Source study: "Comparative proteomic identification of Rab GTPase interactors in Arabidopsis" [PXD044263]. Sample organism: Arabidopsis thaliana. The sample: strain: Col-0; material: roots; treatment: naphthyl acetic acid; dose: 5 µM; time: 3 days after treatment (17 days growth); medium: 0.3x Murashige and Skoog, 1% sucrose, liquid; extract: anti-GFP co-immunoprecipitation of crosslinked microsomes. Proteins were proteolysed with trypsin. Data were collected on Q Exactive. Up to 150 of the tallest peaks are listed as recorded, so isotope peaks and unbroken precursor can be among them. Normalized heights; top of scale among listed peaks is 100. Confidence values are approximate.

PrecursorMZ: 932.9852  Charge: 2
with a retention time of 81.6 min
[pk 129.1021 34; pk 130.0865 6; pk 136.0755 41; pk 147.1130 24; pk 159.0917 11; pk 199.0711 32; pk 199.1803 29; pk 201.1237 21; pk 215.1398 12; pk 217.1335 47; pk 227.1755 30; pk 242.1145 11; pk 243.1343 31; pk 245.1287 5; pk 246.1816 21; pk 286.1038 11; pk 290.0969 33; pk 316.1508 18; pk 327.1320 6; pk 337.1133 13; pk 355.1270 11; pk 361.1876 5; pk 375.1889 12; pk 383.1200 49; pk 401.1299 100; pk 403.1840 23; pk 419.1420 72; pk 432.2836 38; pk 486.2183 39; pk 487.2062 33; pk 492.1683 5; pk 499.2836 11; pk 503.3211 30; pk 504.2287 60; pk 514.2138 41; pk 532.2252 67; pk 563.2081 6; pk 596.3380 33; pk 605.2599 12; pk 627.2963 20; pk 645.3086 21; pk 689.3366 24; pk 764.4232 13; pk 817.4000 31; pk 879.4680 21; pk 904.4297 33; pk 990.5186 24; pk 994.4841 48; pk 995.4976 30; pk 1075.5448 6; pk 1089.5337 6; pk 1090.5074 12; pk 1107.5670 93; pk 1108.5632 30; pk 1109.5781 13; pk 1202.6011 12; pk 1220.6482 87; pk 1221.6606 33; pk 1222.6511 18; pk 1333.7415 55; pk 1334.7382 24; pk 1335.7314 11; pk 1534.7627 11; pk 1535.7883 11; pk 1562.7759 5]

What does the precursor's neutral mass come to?
Subtract 1.00728 from the m/z and multiply the result by 2: 1863.956 Da.

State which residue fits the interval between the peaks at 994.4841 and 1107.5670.
The difference is 113.0829, which corresponds to leucine or isoleucine (L/I), residue mass 113.0841.

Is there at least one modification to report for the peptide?
The answer is no.

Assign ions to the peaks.
147.1130 y1 +K
246.1816 y2 +V
432.2836 y4 +SV
503.3211 y5 +A
764.4232 y7 +NF
879.4680 y8 +D
994.4841 y9 +D
1107.5670 y10 +L
1220.6482 y11 +I
1333.7415 y12 +I
419.1420 b4
532.2252 b5 +I
645.3086 b6 +I
129.1021 y1-H2O
130.0865 y1-NH3
199.0711 b2-H2O
286.1038 b3-H2O
401.1299 b4-H2O
514.2138 b5-H2O
627.2963 b6-H2O
504.2287 a5
199.1803 int. II-CO
227.1755 int. II
290.0969 int. SSD
316.1508 int. SDI
403.1840 int. SSDI
1108.5632 y10 iso1
1221.6606 y11 iso1
1334.7382 y12 iso1
1335.7314 y12 iso2

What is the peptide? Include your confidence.
ESSDIIILDDNFASVVK
Reliability: confident
Competing matches: n/a

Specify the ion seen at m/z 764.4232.
m/z 764.4232 is identified as y7, representing the last 7 residues (NFASVVK), charge 1+.

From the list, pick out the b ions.
b4, b5 and b6.

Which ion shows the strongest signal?
The ion b4-H2O gives the peak at m/z 401.1299; it corresponds to the first 4 residues (ESSD), charge 1+ after loss of water.

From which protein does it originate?
Calcium-transporting ATPase 8, plasma membrane-type (ACA8, Q9LF79), residues 812 to 828; it is shared, with other genes numbering 7.